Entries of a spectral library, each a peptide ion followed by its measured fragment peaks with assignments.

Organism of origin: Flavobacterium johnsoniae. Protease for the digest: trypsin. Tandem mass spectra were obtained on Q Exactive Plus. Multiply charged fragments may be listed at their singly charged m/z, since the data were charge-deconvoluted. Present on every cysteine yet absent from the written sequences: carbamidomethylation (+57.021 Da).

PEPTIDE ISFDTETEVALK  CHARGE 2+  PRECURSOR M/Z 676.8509
97.746, int 76
101.071, int 45
110.071, int 191
120.081, int 999 immonium F
121.948, int 36
129.102, int 187 y1-H2O
130.065, int 66
130.086, int 102 y1-NH3
136.075, int 151
138.091, int 86
142.562, int 36
147.112, int 191 y1
155.117, int 68
159.091, int 65
173.128, int 696 a2
177.102, int 62
182.129, int 35
183.113, int 206 b2-H2O
184.070, int 37
187.108, int 40
187.143, int 75
194.452, int 39
201.123, int 617 b2
202.199, int 39
207.112, int 345 int SF-CO
213.086, int 41
215.139, int 96
216.098, int 41
228.171, int 59
235.107, int 306 int SF
243.133, int 37
260.195, int 131 y2
263.102, int 196 int FD
330.178, int 106 b3-H2O
331.233, int 181 y3
350.134, int 87 int SFD
382.172, int 44
401.203, int 44 int TEVA
430.301, int 95 y4
494.258, int 46 y9-H2O++
518.696, int 40
559.345, int 41 y5
583.176, int 37
660.388, int 210 y6
724.324, int 141
729.330, int 98
739.768, int 40
746.313, int 46
789.431, int 231 y7
790.421, int 62
823.392, int 69
855.377, int 42
859.384, int 51
890.476, int 616 y8
986.501, int 51
987.501, int 87 y9-H2O
1005.506, int 677 y9
1033.728, int 47
1038.474, int 190
1053.520, int 49
1152.576, int 401 y10
1221.596, int 100 y11-H2O
1239.605, int 736 y11
1351.705, int 217
Certainty: 99%

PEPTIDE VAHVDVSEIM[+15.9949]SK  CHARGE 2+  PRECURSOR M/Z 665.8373
101.071, int 53
110.072, int 619 immonium H
129.102, int 136 y1-H2O
130.087, int 47 y1-NH3
136.076, int 47
138.066, int 59
143.117, int 45 a2
147.113, int 102 y1
187.144, int 110
192.076, int 35
209.104, int 130 int AH
209.140, int 179 int HV-CO
215.138, int 31
216.134, int 48 y2-H2O
234.145, int 194 y2
237.134, int 209 int HV
247.108, int 55
264.182, int 37
265.118, int 78
275.102, int 28
290.160, int 69 b3-H2O
308.171, int 999 b3
317.181, int 91 y3-CH4SO
336.166, int 34
352.160, int 44 int HVD
379.244, int 77 a4
381.179, int 209 y3
403.160, int 33
407.239, int 197 b4
423.219, int 59
430.268, int 50 y4-CH4SO
494.266, int 137 y4
522.266, int 177 b5
524.511, int 26
571.777, int 31 y10-H2O++
621.337, int 102 b6
623.307, int 27 y5
646.338, int 67 y6-CH4SO
710.338, int 188 y6
745.406, int 40 y7-CH4SO
780.385, int 33
794.396, int 31
809.408, int 151 y7
819.388, int 51
837.410, int 137 b8
860.433, int 381 y8-CH4SO
906.424, int 27 y8-H2O
908.439, int 29
909.445, int 40
924.433, int 637 y8
950.491, int 97 b9
959.503, int 342 y9-CH4SO
1019.480, int 29
1023.500, int 484 y9
1076.490, int 29
1096.563, int 552 y10-CH4SO
1097.542, int 31
1117.512, int 84
1160.562, int 915 y10
1167.601, int 127 y11-CH4SO
1231.599, int 219 y11
1266.669, int 355
1312.659, int 34
1330.662, int 511 prec
Certainty: 99%

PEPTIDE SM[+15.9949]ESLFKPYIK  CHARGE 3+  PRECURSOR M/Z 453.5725
102.055, int 48 immonium E
103.634, int 46
110.071, int 135
120.081, int 377 immonium F
129.102, int 999 y1-H2O
130.087, int 166 y1-NH3
136.039, int 85
136.076, int 212 immonium Y
147.113, int 336 y1
154.050, int 160
162.027, int 52
171.076, int 130 b2-CH4SO
197.166, int 66
201.123, int 60
203.513, int 60
233.126, int 49
235.074, int 79 b2
249.158, int 56
260.197, int 66 y2
261.124, int 121
266.157, int 55
284.170, int 208
308.171, int 265
313.204, int 56
326.180, int 61
341.254, int 52
405.219, int 62
423.258, int 95 y3
436.269, int 117
472.776, int 67
491.180, int 50
504.440, int 50
520.309, int 157
520.314, int 464 y4
757.127, int 51
795.468, int 155 y6
1339.537, int 62
Certainty: 99%